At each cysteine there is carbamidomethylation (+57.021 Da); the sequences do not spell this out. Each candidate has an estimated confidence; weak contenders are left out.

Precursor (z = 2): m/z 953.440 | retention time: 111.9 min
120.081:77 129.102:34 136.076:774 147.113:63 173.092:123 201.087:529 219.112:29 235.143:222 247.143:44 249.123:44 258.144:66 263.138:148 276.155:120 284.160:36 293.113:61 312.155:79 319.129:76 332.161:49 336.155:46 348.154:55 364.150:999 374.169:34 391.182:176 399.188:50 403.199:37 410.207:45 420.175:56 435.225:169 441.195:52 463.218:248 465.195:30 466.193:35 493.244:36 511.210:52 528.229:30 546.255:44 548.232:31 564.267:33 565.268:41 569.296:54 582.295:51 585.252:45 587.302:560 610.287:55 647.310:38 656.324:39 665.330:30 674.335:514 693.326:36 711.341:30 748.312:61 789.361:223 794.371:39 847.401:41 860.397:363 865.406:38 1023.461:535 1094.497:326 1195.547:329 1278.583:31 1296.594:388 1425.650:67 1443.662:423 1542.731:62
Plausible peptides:
#1 AEYVFTTAYADSPVDEK: secure
Modifications: none
Calculated mass: 1904.8680 Da
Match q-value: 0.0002
Observed mass: 1904.865 Da
Order taken from the database: A1-E2, P13-V14
Assignments:
120.081  imm. F
129.102  y1-H2O
136.076  imm. Y
147.113  y1
173.092  a2
201.087  b2
235.143  YV-CO internal
247.143  VF internal
249.123  FT internal
258.144  y2-H2O
263.138  YV internal
276.155  y2
284.160  SPV internal
293.113  EY internal
312.155  PVD internal
336.155  a3
364.150  b3
391.182  y3
399.188  DSPV internal
410.207  YVF internal
435.225  a4
441.195  PVDE internal
463.218  b4
569.296  y5-H2O
582.295  a5
587.302  y5
610.287  b5
656.324  y6-H2O
674.335  y6
693.326  b6-H2O
789.361  y7
794.371  b7-H2O
860.397  y8
865.406  b8-H2O
1023.461  y9
1094.497  y10
1195.547  y11
1278.583  y12-H2O
1296.594  y12
1425.650  y13-H2O
1443.662  y13
1542.731  y14

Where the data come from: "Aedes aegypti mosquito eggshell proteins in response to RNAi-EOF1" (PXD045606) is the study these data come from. This sample is of Aedes aegypti aegypti origin. Aedes aegypti females were injected with dsRNA against eggshell organizing factor 1 (EOF1) or a firefly luciferase control, then blood fed. Eggshells from mature follicles were isolated and their proteins compared by proteomics to find proteins changed by EOF1 knockdown. The sample: material: eggshell from mature ovarian follicles; extract: 6 M guanidine hydrochloride extraction, gel band; time: 4 days after blood meal. The protein sample was treated with trypsin for digestion. Spectra were acquired on Q Exactive Plus.